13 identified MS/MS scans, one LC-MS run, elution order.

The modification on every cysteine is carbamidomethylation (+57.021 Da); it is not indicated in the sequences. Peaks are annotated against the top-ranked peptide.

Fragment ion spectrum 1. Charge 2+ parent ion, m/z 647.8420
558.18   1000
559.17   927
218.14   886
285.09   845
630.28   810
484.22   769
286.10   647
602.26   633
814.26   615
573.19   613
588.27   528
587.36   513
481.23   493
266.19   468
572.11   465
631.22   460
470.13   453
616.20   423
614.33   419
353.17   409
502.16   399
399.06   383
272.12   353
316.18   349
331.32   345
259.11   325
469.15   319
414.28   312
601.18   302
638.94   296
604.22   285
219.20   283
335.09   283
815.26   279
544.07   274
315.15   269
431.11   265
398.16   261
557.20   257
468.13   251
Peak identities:
m/z 602.26: y6
m/z 814.26: y8 +PD
m/z 604.22: y11(2+) +QHK
m/z 353.17: b3 +SQH
m/z 481.23: b4 +K
m/z 431.11: b8(2+)
m/z 335.09: b3-H2O
m/z 638.94: parent-H2O(2+)
m/z 815.26: y8 iso1
Top candidate: SQHKPDPASLSK 90%
Mods: none; Elemental formula: C55H91N17O19; Theoretical neutral mass: 1293.6677 Da; Protein: Polyketide synthase PksL (pksL, Q05470); Position in protein: 4192-4203

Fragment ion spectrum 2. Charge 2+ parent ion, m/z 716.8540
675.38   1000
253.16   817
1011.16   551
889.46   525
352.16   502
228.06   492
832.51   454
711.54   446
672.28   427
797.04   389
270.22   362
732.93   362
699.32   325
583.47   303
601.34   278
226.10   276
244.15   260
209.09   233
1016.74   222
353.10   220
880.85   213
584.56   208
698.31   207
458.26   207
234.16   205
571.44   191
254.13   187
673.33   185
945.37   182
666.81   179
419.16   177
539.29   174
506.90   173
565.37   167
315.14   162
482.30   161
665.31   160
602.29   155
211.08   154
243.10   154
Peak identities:
m/z 234.16: y2 +SK
m/z 419.16: y4 +NA
m/z 665.31: y6 +FV
m/z 458.26: b9(2+)
Top candidate: SMGQGHAVFVNASK 90%
Mods: none; Elemental formula: C61H97N19O19S; Theoretical neutral mass: 1431.6929 Da; Protein: High-affinity zinc uptake system protein ZnuA (znuA, O34966); Position in protein: 106-119

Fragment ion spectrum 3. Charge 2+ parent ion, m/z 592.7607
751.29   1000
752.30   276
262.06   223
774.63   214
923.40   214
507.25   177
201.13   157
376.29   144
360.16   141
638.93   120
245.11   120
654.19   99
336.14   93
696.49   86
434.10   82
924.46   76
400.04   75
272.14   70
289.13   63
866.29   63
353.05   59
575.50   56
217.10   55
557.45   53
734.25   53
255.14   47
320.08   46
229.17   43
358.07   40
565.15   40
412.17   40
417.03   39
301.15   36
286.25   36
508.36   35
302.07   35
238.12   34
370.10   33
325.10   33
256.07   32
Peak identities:
m/z 289.13: y2 +NR
m/z 360.16: y3 +A
m/z 507.25: y4 +F
m/z 654.19: y5 +F
m/z 751.29: y6 +P
m/z 376.29: y6(2+)
m/z 866.29: y7 +D
m/z 923.40: y8 +G
m/z 262.06: b2 +NM[Oxidation]
m/z 434.10: b4 +GD
m/z 272.14: y2-NH3
m/z 734.25: y6-NH3
m/z 245.11: b2-NH3
m/z 301.15: b3-H2O
m/z 417.03: b4-NH3
m/z 508.36: y4 iso1
m/z 752.30: y6 iso1
m/z 924.46: y8 iso1
Top candidate: NM[Oxidation]GDPFFANR 99%
Mods: oxidation on M2; Elemental formula: C51H73N15O16S; Theoretical neutral mass: 1183.5080 Da; Protein: Probable N-acetyl-alpha-D-glucosaminyl L-malate deacetylase 2 (bshB2, O31857); Position in protein: 46-55

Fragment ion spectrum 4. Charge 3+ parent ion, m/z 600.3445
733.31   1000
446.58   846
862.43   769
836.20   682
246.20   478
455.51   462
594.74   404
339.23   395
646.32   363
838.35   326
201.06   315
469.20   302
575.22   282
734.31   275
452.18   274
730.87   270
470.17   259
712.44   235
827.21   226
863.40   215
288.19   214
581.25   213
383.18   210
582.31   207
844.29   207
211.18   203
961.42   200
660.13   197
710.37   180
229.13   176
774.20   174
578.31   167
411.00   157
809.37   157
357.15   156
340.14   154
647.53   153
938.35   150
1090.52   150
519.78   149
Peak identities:
m/z 246.20: y2 +VK
m/z 575.22: y5 +ESI
m/z 288.19: y5(2+)
m/z 646.32: y6 +A
m/z 733.31: y7 +S
m/z 862.43: y8 +E
m/z 961.42: y9 +V
m/z 1090.52: y10 +E
m/z 730.87: y13(2+) +KLE
m/z 836.20: y15(2+) +PL
m/z 339.23: b3 +KPL
m/z 838.35: b7
m/z 469.20: b8(2+) +V
m/z 452.18: b12(3+)
m/z 229.13: y2-NH3
m/z 827.21: b15(2+) or y15-H2O(2+)
m/z 594.74: parent-H2O(3+)
m/z 734.31: y7 iso1
m/z 863.40: y8 iso1
Top candidate: KPLKLEEVESAESIVK 99%
Mods: none; Elemental formula: C80H139N19O27; Theoretical neutral mass: 1798.0088 Da; Protein: Glutamate synthase [NADPH] large chain (gltA, P39812); Position in protein: 847-862

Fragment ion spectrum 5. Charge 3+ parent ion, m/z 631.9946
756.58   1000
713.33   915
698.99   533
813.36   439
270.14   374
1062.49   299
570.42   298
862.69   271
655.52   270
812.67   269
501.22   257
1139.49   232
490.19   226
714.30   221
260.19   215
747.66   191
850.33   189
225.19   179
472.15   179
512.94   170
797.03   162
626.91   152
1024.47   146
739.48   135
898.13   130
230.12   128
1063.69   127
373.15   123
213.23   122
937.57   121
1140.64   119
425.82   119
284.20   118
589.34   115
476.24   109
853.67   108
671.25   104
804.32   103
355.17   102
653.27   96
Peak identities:
m/z 501.22: y4
m/z 713.33: y6 +PD
m/z 850.33: y7 +H
m/z 425.82: y7(2+)
m/z 937.57: y8 +S
m/z 1024.47: y9 +S
m/z 512.94: y9(2+)
m/z 1139.49: y10 +D
m/z 570.42: y10(2+)
m/z 626.91: y11(2+) +I
m/z 655.52: y12(2+) +G
m/z 698.99: y13(2+) +S
m/z 756.58: y14(2+) +D
m/z 813.36: y15(2+) +I
m/z 862.69: y16(2+) +V
m/z 898.13: y17(2+) +A
m/z 270.14: b3 +VAV
m/z 355.17: a4
m/z 714.30: y6 iso1
m/z 1140.64: y10 iso1
Top candidate: VAVIDSGIDSSHPDLNVR 99%
Mods: none; Elemental formula: C80H132N24O29; Theoretical neutral mass: 1892.9592 Da; Protein: Subtilisin E (aprE, P04189); Position in protein: 134-151

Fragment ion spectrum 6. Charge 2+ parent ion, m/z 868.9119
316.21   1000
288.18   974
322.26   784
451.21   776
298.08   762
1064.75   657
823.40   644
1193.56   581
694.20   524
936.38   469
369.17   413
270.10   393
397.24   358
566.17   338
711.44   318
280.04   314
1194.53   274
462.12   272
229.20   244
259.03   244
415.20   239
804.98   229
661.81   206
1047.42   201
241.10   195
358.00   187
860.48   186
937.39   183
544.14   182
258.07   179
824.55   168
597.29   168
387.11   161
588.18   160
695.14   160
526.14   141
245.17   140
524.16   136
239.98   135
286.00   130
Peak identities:
m/z 322.26: y2 +FR
m/z 451.21: y3 +E
m/z 566.17: y4 +D
m/z 694.20: y5 +K
m/z 823.40: y6 +E
m/z 936.38: y7 +L
m/z 1064.75: y8 +Q
m/z 1193.56: y9 +E
m/z 597.29: y9(2+)
m/z 661.81: y10(2+) +E
m/z 711.44: y11(2+) +V
m/z 316.21: b2 +EW
m/z 415.20: b3 +V
m/z 544.14: b4 +E
m/z 1047.42: y8-NH3
m/z 298.08: b2-H2O
m/z 397.24: b3-H2O
m/z 526.14: b4-H2O
m/z 288.18: a2
m/z 387.11: a3
m/z 695.14: y5 iso1
m/z 824.55: y6 iso1
m/z 937.39: y7 iso1
m/z 1194.53: y9 iso1
Top candidate: EWVEEQLEKDEFR 99%
Mods: none; Elemental formula: C77H113N19O27; Theoretical neutral mass: 1735.8053 Da; Protein: SPbeta prophage-derived uncharacterized N-acetyltransferase YokL (yokL, O31995); Position in protein: 49-61

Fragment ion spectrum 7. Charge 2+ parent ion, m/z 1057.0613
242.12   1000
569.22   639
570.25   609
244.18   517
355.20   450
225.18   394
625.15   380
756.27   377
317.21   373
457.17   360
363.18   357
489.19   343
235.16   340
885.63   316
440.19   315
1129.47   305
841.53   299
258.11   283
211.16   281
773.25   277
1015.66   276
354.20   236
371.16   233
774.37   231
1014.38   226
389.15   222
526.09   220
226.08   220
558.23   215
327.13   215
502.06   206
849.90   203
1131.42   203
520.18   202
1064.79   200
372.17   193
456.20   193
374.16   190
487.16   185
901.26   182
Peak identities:
m/z 317.21: y3 +IGK
m/z 756.27: y7
m/z 885.63: y8 +E
m/z 520.18: b5
m/z 389.15: b4-H2O
Top candidate: TGFTLIHSGWKEPNEVIGK 90%
Mods: none; Elemental formula: C97H149N25O28; Theoretical neutral mass: 2112.1004 Da; Protein: Uncharacterized protein YndB (yndB, O31806); Position in protein: 96-114

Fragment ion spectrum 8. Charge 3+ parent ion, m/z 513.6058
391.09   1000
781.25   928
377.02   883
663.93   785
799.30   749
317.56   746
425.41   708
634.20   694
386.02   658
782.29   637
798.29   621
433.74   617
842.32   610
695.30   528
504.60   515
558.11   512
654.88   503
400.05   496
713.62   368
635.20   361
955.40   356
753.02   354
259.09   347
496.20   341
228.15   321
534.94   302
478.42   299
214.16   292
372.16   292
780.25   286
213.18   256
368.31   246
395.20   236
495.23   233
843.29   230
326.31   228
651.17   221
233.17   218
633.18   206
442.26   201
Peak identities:
m/z 395.20: y3 +GYR
m/z 558.11: y4 +Y
m/z 695.30: y5 +H
m/z 842.32: y6 +F
m/z 955.40: y7 +L
m/z 478.42: y7(2+)
m/z 534.94: y8(2+) +L
m/z 400.05: y9(3+) +E
m/z 663.93: y10(2+) +E
m/z 713.62: y11(2+) +V
m/z 213.18: b2 +IV
m/z 843.29: y6 iso1
Top candidate: IVEELLFHYGYR 99%
Mods: none; Elemental formula: C74H107N17O19; Theoretical neutral mass: 1537.7929 Da; Protein: UDP-N-acetylglucosamine 2-epimerase (mnaA, P39131); Position in protein: 359-370

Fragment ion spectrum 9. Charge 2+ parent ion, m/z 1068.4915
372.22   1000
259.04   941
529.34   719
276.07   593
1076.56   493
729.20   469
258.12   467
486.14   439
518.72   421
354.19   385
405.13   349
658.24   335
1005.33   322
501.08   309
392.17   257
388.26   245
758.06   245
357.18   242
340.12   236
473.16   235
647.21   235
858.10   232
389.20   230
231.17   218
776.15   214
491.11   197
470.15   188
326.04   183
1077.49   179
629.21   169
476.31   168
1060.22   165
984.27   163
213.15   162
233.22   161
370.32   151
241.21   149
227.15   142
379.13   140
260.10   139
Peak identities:
m/z 392.17: y3 +NMK
m/z 529.34: y4 +H
m/z 658.24: y5 +E
m/z 729.20: y6 +A
m/z 1005.33: y8 +FE
m/z 1076.56: y9 +A
m/z 259.04: b2 +EE
m/z 372.22: b3 +L
m/z 647.21: b5 +FQ
m/z 776.15: b6 +E
m/z 241.21: b2-H2O
m/z 354.19: b3-H2O
m/z 501.08: b4-H2O
m/z 629.21: b5-H2O
m/z 231.17: a2
m/z 491.11: a4
m/z 858.10: y7 or b7-NH3
m/z 1077.49: y9 iso1
Top candidate: EELFQEVGQAFEAEHNMK 99%
Mods: none; Elemental formula: C93H138N24O32S; Theoretical neutral mass: 2134.9630 Da; Protein: SPbeta prophage-derived aminoglycoside N(3')-acetyltransferase-like protein YokD (yokD, O32003); Position in protein: 220-237

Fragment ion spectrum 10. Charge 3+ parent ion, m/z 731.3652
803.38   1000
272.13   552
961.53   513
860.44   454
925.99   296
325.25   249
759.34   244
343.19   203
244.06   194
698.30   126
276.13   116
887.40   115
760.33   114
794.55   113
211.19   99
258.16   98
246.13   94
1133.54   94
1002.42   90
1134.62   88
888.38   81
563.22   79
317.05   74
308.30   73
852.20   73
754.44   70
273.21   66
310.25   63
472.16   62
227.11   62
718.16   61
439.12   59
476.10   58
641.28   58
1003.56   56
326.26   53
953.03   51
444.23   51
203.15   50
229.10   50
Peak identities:
m/z 276.13: y2 +EK
m/z 476.10: y4 +SI
m/z 563.22: y5 +S
m/z 759.34: y7 +PV
m/z 887.40: y8 +K
m/z 444.23: y8(2+)
m/z 1002.42: y9 +D
m/z 1133.54: y10 +M
m/z 698.30: y12(2+) +NF
m/z 754.44: y13(2+) +L
m/z 803.38: y14(2+) +P
m/z 860.44: y15(2+) +N
m/z 272.13: b3 +DGV
m/z 343.19: b4 +A
m/z 258.16: y2-H2O
m/z 244.06: a3
m/z 760.33: y7 iso1
m/z 888.38: y8 iso1
m/z 1003.56: y9 iso1
Top candidate: DGVAMNPLNFMDKPVSSIEK 99%
Mods: none; Elemental formula: C95H154N24O31S2; Theoretical neutral mass: 2191.0653 Da; Protein: Stage II sporulation protein Q (spoIIQ, P71044); Position in protein: 210-229

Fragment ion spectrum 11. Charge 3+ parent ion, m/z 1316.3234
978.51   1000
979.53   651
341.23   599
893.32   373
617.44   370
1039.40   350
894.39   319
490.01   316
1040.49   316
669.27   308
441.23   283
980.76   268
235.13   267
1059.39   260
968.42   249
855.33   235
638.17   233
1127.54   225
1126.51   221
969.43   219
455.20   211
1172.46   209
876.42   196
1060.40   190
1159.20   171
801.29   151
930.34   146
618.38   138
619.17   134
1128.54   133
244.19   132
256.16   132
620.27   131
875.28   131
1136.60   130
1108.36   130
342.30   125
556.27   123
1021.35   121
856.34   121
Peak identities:
m/z 244.19: y2 +PK
m/z 341.23: y3 +P
m/z 455.20: y4 +N
m/z 556.27: y5 +T
m/z 669.27: y6 +L
m/z 441.23: y8(2+) +PD
m/z 978.51: y9 +P
m/z 490.01: y9(2+)
m/z 1136.60: y11 +GT
m/z 617.44: y12(2+) +P
m/z 235.13: b2 +HP
m/z 855.33: b7
m/z 968.42: b8 +L
m/z 1039.40: b9 +A
m/z 1126.51: b10 +S
m/z 893.32: b16(2+)
m/z 856.34: b7 iso1
m/z 979.53: y9 iso1
Top candidate: HPYTWGLLASMPTLESSGEEELTAIPGTPPDLTNPPK 90%
Mods: none; Elemental formula: C177H272N42O58S; Theoretical neutral mass: 3945.9346 Da; Protein: Oligopeptide transport ATP-binding protein OppD (oppD, P24136); Position in protein: 252-288

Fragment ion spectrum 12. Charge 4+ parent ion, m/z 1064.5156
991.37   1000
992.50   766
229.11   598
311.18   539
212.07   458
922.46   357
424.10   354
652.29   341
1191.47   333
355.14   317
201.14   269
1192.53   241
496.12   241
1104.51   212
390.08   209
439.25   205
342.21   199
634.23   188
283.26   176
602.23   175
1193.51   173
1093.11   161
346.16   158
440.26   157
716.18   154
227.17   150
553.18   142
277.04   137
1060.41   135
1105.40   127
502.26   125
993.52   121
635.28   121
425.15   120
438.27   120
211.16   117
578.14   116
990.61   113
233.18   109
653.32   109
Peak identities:
m/z 602.23: y4
m/z 991.37: y7 +PYE
m/z 1104.51: y8 +L
m/z 1191.47: y9 +S
m/z 229.11: b2 +EV
m/z 342.21: b3 +L
m/z 553.18: b5 +PN
m/z 652.29: b6 +V
m/z 990.61: b10
m/z 201.14: a2
m/z 439.25: y3 or b4
m/z 496.12: y7(2+) or b10(2+)
m/z 653.32: b6 iso1
m/z 992.50: y7 iso1
m/z 1105.40: y8 iso1
m/z 1192.53: y9 iso1
Top candidate: EVLPNVPAVAVFDTAFHQTM[Oxidation]PEQSYLYSLPYEYYEK 90%
Mods: oxidation on M20; Elemental formula: C199H284N42O60S; Theoretical neutral mass: 4254.0184 Da; Protein: Acetate kinase (ackA, P37877); Position in protein: 134-169

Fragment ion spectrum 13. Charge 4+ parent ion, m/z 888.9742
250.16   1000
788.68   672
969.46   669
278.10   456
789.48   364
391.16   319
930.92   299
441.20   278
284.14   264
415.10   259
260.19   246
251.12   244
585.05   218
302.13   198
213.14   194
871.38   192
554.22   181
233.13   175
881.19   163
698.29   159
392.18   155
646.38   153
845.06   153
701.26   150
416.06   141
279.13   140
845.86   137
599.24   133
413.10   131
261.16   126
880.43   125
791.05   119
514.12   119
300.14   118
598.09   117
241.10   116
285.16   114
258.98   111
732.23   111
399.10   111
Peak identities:
m/z 598.09: y6
m/z 871.38: y18(2+)
m/z 969.46: y20(2+) +PV
m/z 788.68: y24(3+)
m/z 441.20: b4
m/z 554.22: b5 +I
m/z 701.26: b6 +F
m/z 284.14: a3
m/z 413.10: a4
Top candidate: [Gln->pyro-Glu]-QAEEIFISSTTAEIIPVVTLDGQSIGSGKPGPVTK 90%
Mods: cyclisation to pyroglutamate on the N-terminus; Elemental formula: C158H258N38O54; Theoretical neutral mass: 3551.8611 Da; Protein: D-alanine aminotransferase (dat, O07597); Position in protein: 231-265

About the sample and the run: The biological material was derived from Bacillus subtilis subsp. subtilis NCIB 3610 = ATCC 6051 = DSM 10. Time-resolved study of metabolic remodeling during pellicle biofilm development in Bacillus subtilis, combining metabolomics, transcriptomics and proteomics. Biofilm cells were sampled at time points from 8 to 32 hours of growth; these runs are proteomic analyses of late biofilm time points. Recorded for this sample: strain: NCIB 3610; material: pellicle biofilm cells; time: 32 h. Cleaved with trypsin. Fragmentation mode: HCD. Fragment tolerance: 0.5 m/z.